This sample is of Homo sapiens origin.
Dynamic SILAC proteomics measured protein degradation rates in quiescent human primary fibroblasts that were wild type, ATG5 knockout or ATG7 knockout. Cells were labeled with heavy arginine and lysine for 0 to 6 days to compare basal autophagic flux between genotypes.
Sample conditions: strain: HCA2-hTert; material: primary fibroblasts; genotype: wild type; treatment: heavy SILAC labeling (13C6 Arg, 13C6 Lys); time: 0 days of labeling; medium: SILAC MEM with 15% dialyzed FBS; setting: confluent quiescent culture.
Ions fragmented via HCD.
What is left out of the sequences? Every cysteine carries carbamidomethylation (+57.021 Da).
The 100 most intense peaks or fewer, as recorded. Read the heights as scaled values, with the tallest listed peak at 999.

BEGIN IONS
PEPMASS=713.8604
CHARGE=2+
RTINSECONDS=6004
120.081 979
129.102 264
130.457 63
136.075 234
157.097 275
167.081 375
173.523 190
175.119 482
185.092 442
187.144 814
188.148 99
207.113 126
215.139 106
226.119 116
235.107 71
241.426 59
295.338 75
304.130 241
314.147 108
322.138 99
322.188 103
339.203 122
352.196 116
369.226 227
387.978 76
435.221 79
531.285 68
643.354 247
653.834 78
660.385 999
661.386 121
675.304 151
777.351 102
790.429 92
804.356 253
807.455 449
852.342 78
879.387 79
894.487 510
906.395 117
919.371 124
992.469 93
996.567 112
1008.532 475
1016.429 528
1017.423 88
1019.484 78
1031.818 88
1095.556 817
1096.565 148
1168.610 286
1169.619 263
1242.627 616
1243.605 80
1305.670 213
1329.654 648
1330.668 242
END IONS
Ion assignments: 120.08: Imm-F; 157.10: a2; 167.08: b2-H2O; 175.12: y1; 185.09: b2; 207.11: int. SF-CO; 226.12: int. PQ; 235.11: int. SF; 304.13: int. SFS-H2O; 314.15: b3-H2O; 322.14: int. SFS; 322.19: y2; 339.20: int. PQI; 643.35: y5-NH3; 660.39: y5; 661.39: y5 13C; 790.43: y6-NH3; 807.46: y6; 894.49: y7; 1008.53: y8; 1095.56: y9; 1096.57: y9 13C; 1242.63: y10; 1329.65: y11; 1330.67: y11 13C
Proposed peptides:
1. PSFSNSFPQIFR (very strong)
Formula: C67H95N17O18
Mass error: +1.5 ppm
Order not fixed by the main ion series: P8-I10